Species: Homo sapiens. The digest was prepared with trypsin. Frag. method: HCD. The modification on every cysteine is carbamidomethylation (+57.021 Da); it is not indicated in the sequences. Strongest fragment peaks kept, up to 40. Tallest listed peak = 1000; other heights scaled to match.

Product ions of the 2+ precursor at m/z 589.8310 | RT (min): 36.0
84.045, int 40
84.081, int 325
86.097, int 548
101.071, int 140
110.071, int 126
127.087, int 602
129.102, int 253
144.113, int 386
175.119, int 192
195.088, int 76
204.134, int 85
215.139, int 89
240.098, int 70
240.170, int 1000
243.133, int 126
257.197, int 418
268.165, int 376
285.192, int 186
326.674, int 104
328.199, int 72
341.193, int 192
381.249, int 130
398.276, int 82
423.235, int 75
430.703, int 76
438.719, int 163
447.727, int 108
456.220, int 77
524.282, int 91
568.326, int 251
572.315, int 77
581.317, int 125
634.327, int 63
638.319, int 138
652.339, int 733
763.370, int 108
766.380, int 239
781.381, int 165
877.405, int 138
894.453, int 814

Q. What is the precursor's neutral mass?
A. Using (m/z − 1.00728) × 2, the mass is 1177.647 Da.

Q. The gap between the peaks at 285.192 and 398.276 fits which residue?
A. Difference 113.084, in line with leucine or isoleucine (L/I) (residue mass 113.084).

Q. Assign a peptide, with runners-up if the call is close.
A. [Carbamyl]-KLLEPVDHGK, probability 98%

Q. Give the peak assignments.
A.
y6	652.34
Imm-L/I	86.10
a2	257.20
a1	144.11
b2-NH3	268.17
Imm-K-NH3	84.08
y1-H2O	129.10
y3	341.19
b2	285.19
y7	781.38
b3-NH3	381.25
Imm-H	110.07
int(LE)	243.13
precursor-NH3²⁺	581.32
y7-H2O	763.37
y6²⁺	326.67
int(LE-CO)	215.14
y2	204.13
b3	398.28
y4	456.22
int(HG)	195.09
y6-H2O	634.33
Imm-E-H2O	84.05

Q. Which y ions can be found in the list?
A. y2, y3, y4, y6 and y7.

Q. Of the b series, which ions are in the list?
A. b2 and b3.

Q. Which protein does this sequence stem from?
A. Probable ATP-dependent RNA helicase DDX46 (DDX46, Q7L014), residues 316 to 325.